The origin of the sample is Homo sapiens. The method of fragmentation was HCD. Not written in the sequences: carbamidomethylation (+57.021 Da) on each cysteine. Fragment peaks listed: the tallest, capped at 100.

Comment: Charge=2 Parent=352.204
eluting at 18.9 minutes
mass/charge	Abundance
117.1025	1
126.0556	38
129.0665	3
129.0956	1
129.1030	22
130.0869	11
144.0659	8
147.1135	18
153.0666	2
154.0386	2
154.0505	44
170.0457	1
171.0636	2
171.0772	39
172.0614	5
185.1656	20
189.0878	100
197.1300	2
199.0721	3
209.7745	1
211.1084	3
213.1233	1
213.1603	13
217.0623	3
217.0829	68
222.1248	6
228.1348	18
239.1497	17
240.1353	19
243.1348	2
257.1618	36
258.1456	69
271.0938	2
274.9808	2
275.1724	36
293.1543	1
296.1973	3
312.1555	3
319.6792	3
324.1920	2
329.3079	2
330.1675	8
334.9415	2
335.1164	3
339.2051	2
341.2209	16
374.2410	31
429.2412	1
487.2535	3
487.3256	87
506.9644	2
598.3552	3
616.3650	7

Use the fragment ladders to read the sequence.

The precursor sits at m/z 352.204 with charge 2+, so the neutral mass is 702.393 Da.

With water plus a proton (19.018) as the starting point, the y ladder from the C-terminus reads:
y1 147.1135: +128.0957 = K
y2 275.1724: +128.0589 = Q
y3 374.2410: +99.0686 = V
y4 487.3256: +113.0846 = L/I
y5 616.3650: +129.0394 = E
Gap from the last y ion to MH+: 87.04 = S

In the b series, reading runs from the N-terminus and begins at a proton (1.007):
b2 217.0829: +216.0756 = a mass that would fit D + T, or E + S
b3 330.1675: +113.0846 = L/I
What remains between the final b ion and the whole peptide (MH+, less water)? 355.22 = a stretch that the mass alone does not identify

SELVQK is the matched peptide, and its calculated mass is 702.391 Da. The mass differences alone cannot distinguish L from I.

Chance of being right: 99%
Ions assigned: 129.1030 [y(1)-H2O]; 130.0869 [y(1)-NH3]; 147.1135 [y(1)]; 185.1656 [LV-CO internal]; 189.0878 [a(2)]; 199.0721 [b(2)-H2O]; 213.1603 [LV internal]; 217.0829 [b(2)]; 228.1348 [VQ internal]; 243.1348 [EL internal]; 257.1618 [y(2)-H2O]; 258.1456 [y(2)-NH3]; 275.1724 [y(2)]; 312.1555 [b(3)-H2O]; 330.1675 [b(3)]; 341.2209 [LVQ internal]; 374.2410 [y(3)]; 487.3256 [y(4)]; 598.3552 [y(5)-H2O]; 616.3650 [y(5)]